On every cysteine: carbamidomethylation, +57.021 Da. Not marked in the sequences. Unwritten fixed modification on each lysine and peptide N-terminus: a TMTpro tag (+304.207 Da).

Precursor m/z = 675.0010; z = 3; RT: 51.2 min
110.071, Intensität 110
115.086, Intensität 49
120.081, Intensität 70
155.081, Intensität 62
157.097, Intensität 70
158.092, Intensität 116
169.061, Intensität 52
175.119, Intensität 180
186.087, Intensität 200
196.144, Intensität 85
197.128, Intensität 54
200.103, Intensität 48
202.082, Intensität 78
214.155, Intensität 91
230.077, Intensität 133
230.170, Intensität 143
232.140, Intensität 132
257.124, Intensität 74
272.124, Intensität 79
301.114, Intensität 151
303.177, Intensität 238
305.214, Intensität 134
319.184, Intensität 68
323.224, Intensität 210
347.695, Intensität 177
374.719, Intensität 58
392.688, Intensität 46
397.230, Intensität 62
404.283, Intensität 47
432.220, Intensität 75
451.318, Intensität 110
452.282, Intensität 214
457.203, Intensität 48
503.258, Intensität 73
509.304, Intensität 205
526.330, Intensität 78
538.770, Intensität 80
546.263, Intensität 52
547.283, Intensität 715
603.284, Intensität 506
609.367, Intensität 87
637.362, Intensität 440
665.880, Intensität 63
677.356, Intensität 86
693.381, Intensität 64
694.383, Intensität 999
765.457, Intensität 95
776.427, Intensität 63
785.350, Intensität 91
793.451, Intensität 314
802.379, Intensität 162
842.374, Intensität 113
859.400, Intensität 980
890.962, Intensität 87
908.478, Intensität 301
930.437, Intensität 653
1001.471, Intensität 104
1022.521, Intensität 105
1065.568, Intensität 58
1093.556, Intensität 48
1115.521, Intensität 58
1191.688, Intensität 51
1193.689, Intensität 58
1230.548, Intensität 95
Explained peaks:
y1	175.119
y2	232.140
y3	303.177
y4	432.220
y5	546.263
y6	603.284
y8	802.379
y9	859.400
y10	930.437
y11	1001.471
y12	1115.521
y13	1230.548
b1	452.282
b2	509.304
b3	637.362
b4	694.383
b5	793.451
b6	908.478
b7	1022.521
b8	1093.556
y1-NH3	158.092
y8-NH3	785.350
y8-H2O(2+)	392.688
y9-NH3	842.374
b4-NH3	677.356
b5-NH3	776.427
a3	609.367
a5	765.457
a8	1065.568
GV internal	157.097
GQ internal	186.087
QA internal	200.103
DN-CO internal	202.082
DN internal	230.077
NAA internal	257.124
GVD internal	272.124
DNA internal	301.114
F immonium	120.081
tag ion	305.214
Best candidate: FGQGVDNAAGQAGNEAGR, 0.99
Modified residues: only the fixed ones
Molecular formula: C77[13C]7H132N26[15N]2O30
Precursor mass error: -1.4 ppm
Intensity explained: 74%
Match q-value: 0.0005
From protein: Suprabasin (SBSN, Q6UWP8)
Protein positions: 152-169
Organism: Homo sapiens
Residues whose order the peaks leave open: Q11-A12

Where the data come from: Species: Homo sapiens. The digestion used trypsin. Which instrument and fragmentation? Orbitrap Exploris 480 and HCD.